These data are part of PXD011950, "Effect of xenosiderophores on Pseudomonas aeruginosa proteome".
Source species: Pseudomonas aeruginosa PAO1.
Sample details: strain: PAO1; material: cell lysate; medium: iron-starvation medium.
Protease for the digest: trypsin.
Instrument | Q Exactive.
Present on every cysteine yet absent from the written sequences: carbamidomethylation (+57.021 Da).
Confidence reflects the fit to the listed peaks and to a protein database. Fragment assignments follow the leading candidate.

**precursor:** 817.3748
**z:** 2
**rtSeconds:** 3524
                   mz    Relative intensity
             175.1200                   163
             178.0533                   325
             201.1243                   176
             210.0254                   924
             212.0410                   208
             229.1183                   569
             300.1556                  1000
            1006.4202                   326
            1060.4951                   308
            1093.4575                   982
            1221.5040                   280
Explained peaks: 175.1200 = y1 +R, 1006.4202 = y10, 1093.4575 = y11 +S, 1221.5040 = y12 +Q, 229.1183 = b2 +DL, 300.1556 = b3 +A, 201.1243 = a2
Top candidate: DLALQSANGSNSDADR
Match confidence: fairly confident, 90%
Could also be: -
Mods: none
Theoretical neutral mass: 1632.7340 Da
Mass error: +0.7 ppm
Intensity explained: 66%
Bonds covered: 6 of 15
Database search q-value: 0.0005
Measured neutral mass: 1632.735 Da